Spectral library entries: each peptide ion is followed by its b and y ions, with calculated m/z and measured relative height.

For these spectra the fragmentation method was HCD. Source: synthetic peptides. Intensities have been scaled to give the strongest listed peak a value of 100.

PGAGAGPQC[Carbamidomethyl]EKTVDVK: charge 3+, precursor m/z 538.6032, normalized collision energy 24
147.11 5 y(1)
155.08 5 b(2)
226.12 5 b(3)
246.18 47 y(2)
283.14 2 b(4)
354.18 4 b(5)
411.20 2 b(6)
561.32 1 y(5)
577.77 2 b(12)^2+
602.31 3 y(10)^2+
627.30 1 b(13)^2+
630.82 9 y(11)^2+
636.31 2 b(8)
666.33 4 y(12)^2+
684.81 100 b(14)^2+
694.85 11 y(13)^2+
730.36 15 y(14)^2+
734.35 3 b(15)^2+
758.87 28 y(15)^2+
925.38 2 b(10)

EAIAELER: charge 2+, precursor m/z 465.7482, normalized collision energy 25
175.12 6 y(1)
201.09 32 b(2)
304.16 12 y(2)
309.17 6 y(5)^2+
314.17 10 b(3)
365.71 18 y(6)^2+
385.21 1 b(4)
417.25 39 y(3)
546.29 51 y(4)
617.33 100 y(5)
730.41 25 y(6)
801.45 3 y(7)

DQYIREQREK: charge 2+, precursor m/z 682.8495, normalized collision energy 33
147.11 4 y(1)
244.09 12 b(2)
407.16 6 b(3)
545.28 14 b(8)^2+
560.32 13 y(4)
609.80 10 b(9)^2+
625.34 100 y(9)^2+
676.34 6 b(5)
689.36 4 y(5)
805.38 7 b(6)

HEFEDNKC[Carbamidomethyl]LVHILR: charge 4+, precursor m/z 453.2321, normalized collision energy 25
175.12 4 y(1)
267.11 18 b(2)
269.68 27 y(4)^2+
288.20 13 y(2)
346.88 5 y(8)^3+
375.75 4 y(6)^2+
384.89 100 y(9)^3+
401.29 32 y(3)
414.18 11 b(3)
423.24 11 y(10)^3+
455.77 39 y(7)^2+
466.25 1 y(11)^3+
470.55 7 b(11)^3+
508.24 1 b(12)^3+
515.27 11 y(12)^3+
519.82 12 y(8)^2+
530.71 7 b(8)^2+
538.35 31 y(4)
543.22 13 b(4)
558.29 7 y(13)^3+
576.84 3 y(9)^2+
587.25 9 b(9)^2+
634.35 3 y(10)^2+
636.79 7 b(10)^2+
637.41 7 y(5)
658.25 50 b(5)
698.87 1 y(11)^2+
705.32 5 b(11)^2+
750.50 3 y(6)
772.29 5 b(6)

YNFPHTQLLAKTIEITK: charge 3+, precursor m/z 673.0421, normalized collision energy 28
147.11 7 y(1)
248.16 9 y(2)
278.11 70 b(2)
361.24 6 y(3)
416.76 3 y(7)^2+
425.18 12 b(3)
452.28 4 y(8)^2+
490.29 4 y(4)
501.25 1 b(8)^2+
508.82 3 y(9)^2+
603.37 4 y(5)
679.92 8 y(12)^2+
704.42 16 y(6)
748.45 23 y(13)^2+
796.97 100 y(14)^2+
828.94 4 b(14)^2+
832.51 8 y(7)
870.51 30 y(15)^2+
885.48 2 b(15)^2+
888.40 2 b(7)
903.55 11 y(8)
927.53 12 y(16)^2+
1001.48 5 b(8)
1016.64 6 y(9)
1114.57 4 b(9)
1129.72 3 y(10)
1185.61 4 b(10)
1358.83 3 y(12)

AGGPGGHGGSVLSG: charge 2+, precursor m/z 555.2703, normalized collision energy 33
129.07 3 b(2)
163.07 97 y(2)
186.09 3 b(3)
276.16 17 y(3)
340.16 3 b(5)
417.70 15 b(11)^2+
462.73 4 y(11)^2+
474.24 8 b(12)^2+
517.75 14 b(13)^2+
534.24 10 b(7)
591.26 3 b(8)
648.28 5 b(9)
735.32 20 b(10)
770.38 2 y(9)
827.40 1 y(10)
834.39 100 b(11)
924.45 3 y(11)
947.47 82 b(12)
1038.50 1 y(13)

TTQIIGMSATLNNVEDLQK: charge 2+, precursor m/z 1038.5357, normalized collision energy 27
147.11 10 y(1)
203.10 2 b(2)
275.17 12 y(2)
331.16 49 b(3)
388.26 9 y(3)
444.25 100 b(4)
503.28 23 y(4)
557.33 33 b(5)
614.35 15 b(6)
632.33 31 y(5)
731.39 6 y(6)
745.39 24 b(7)
760.37 2 y(14)^2+
816.92 8 y(15)^2+
832.42 12 b(8)
845.44 16 y(7)
873.46 13 y(16)^2+
903.46 6 b(9)
937.49 9 y(17)^2+
959.48 41 y(8)
1004.51 8 b(10)
1072.56 25 y(9)
1173.61 45 y(10)
1244.65 31 y(11)
1331.68 54 y(12)
1462.72 13 y(13)
1519.74 57 y(14)
1632.83 15 y(15)
1745.91 3 y(16)

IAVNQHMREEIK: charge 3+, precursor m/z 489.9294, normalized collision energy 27
147.11 4 y(1)
185.13 16 b(2)
260.20 8 y(2)
471.74 1 y(7)^2+
535.77 3 y(8)^2+
592.80 27 y(9)^2+
604.80 12 b(10)^2+
642.33 88 y(10)^2+
661.34 1 b(11)^2+
677.85 100 y(11)^2+
942.48 1 y(7)